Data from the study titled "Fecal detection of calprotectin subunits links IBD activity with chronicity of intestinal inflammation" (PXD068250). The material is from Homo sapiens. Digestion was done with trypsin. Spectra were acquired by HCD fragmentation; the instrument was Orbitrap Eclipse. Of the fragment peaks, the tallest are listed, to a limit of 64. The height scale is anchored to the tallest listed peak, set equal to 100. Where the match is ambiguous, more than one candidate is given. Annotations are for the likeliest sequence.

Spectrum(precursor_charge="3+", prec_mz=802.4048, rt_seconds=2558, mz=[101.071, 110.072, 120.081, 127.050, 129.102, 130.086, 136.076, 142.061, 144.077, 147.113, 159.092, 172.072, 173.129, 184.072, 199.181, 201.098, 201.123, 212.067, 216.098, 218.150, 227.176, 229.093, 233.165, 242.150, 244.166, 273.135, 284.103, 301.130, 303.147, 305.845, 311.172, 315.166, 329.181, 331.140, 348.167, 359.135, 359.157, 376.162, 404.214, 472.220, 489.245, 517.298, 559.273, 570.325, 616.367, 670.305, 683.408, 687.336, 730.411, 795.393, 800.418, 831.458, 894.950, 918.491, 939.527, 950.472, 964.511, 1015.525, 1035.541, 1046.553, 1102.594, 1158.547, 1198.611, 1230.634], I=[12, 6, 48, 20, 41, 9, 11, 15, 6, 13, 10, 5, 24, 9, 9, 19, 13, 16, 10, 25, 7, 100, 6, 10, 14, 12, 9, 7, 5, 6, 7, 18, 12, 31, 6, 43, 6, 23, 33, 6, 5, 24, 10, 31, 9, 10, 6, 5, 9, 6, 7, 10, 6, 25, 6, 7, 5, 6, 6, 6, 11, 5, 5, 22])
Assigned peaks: {"immonium Q": 101.071, "immonium F": 120.081, "y1-H2O": 129.102, "y1-NH3": 130.086, "a1": 144.077, "y1": 147.113, "b1": 172.072, "a2": 201.098, "y2-NH3": 201.123, "b2-NH3": 212.067, "internal QS": 216.098, "y2": 218.150, "b2": 229.093, "internal IQ": 242.150, "internal TNV": 315.166, "y3-H2O": 329.181, "a3": 348.167, "b3-NH3": 359.135, "internal KDD": 359.157, "b3": 376.162, "y4": 404.214, "b4-NH3": 472.220, "b4": 489.245, "y5": 517.298, "y6": 616.367, "y7": 730.411, "y8": 831.458, "y17^2": 894.950, "y9": 918.491, "y18-NH3^2": 950.472, "y19^2": 1015.525, "y10": 1046.553, "b10-NH3": 1158.547, "y12": 1230.634}
Putative IDs:
1) [+57.0215]-NGFIQSLKDDPSQSTNVLGEAK 85%
Modifications: carbamidomethylation on the N-terminus
Chemical formula: C102H165N29O38
Calculated monoisotopic mass: 2404.1870 Da
Precursor mass error: +2.3 ppm
Explained intensity: 66%
Bond coverage: 15 of 21
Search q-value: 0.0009
Species: Staphylococcus aureus
Measured neutral mass: 2404.193 Da